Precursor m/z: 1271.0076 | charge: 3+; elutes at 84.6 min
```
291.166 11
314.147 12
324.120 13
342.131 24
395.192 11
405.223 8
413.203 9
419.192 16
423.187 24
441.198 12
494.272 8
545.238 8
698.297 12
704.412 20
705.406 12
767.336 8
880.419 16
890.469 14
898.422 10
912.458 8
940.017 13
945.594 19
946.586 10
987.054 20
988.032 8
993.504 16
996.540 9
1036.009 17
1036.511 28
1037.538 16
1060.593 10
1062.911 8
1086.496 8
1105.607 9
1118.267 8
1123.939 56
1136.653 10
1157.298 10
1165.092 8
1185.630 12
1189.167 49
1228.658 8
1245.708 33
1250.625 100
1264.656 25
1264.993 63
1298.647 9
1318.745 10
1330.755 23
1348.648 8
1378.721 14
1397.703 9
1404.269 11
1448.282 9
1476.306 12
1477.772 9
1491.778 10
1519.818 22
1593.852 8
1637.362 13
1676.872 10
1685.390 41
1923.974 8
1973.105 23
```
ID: QVDVPSFSGSFGILPAHVPTLAVLKPGVVTVYEDSGK (confidence 90%)
Formula: C176H276N42O52; Monoisotopic mass: 3810.0244 Da; Error: -6.1 ppm; Protein's organism: Psylliodes chrysocephalus; Order taken from the database: Q1-V4, P5-F7, G9-S10, G12-I13, P15-V18, P19-V23, P26-V29, T30-V31, Y32-D34, S35-K37
Peak annotations: {"1250.625": "y12", "1264.993": "precursor-H2O(3+)", "1189.167": "y23(2+)", "1685.390": "y33(2+)", "1245.708": "y24(2+)", "1973.105": "y19", "1330.755": "y26(2+)", "1519.818": "y30(2+)", "987.054": "y19(2+)", "880.419": "y8-H2O", "419.192": "int(PSFS)", "1378.721": "y13", "1476.306": "y29(2+)", "441.198": "y8-NH3(2+)", "698.297": "y6", "1404.269": "y27(2+)", "291.166": "y3", "1491.778": "y14", "1676.872": "y33-NH3(2+)", "898.422": "y8", "1448.282": "b29-H2O(2+)", "405.223": "int(PAHV)"}

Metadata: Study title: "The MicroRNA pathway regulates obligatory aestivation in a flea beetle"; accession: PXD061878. Organism of origin: Psylliodes chrysocephalus. Sample details: material: whole body, adult females (pool of 4). Cleaved with trypsin. The instrument in this experiment was Q Exactive; ions were fragmented by HCD.